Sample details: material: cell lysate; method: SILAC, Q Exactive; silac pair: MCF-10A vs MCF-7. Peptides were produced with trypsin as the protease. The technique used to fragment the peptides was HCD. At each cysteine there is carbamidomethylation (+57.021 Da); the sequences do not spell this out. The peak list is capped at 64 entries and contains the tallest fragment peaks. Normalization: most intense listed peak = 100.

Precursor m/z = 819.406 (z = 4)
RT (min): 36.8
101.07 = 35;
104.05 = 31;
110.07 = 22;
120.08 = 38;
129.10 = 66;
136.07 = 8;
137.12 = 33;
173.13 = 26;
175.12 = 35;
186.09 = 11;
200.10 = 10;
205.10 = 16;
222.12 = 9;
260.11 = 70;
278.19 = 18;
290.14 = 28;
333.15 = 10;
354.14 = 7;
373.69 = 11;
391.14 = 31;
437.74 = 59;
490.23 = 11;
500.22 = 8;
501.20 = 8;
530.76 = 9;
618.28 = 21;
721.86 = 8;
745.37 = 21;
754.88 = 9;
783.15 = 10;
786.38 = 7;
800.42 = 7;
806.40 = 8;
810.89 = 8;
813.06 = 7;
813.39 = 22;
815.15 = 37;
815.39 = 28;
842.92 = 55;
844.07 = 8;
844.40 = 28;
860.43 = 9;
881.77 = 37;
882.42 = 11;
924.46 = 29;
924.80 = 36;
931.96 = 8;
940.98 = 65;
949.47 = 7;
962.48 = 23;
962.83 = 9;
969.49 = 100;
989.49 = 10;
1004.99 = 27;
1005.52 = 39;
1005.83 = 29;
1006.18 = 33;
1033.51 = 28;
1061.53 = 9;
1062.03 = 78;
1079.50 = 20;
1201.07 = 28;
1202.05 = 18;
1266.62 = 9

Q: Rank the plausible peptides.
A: MQMLKLDKENAIDRAEQAEADKKQAEDR
Confidence: firm
Competing matches: nothing close

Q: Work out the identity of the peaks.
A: 175.12: y(1) | 290.14: y(2) | 490.23: y(4) | 618.28: y(5) | 373.69: y(6)++ | 437.74: y(7)++ | 989.49: y(8) | 530.76: y(9)++ | 844.07: y(22)+++ | 881.77: y(23)+++ | 924.46: y(24)+++ | 721.86: y(25)++++ | 1005.83: y(26)+++ | 260.11: b(2) | 391.14: b(3) | 860.43: b(7) | 1201.07: b(21)++ | 815.15: prec-NH3++++ | 101.07: immonium Q | 104.05: immonium M | 815.39: prec-NH3++++ isotope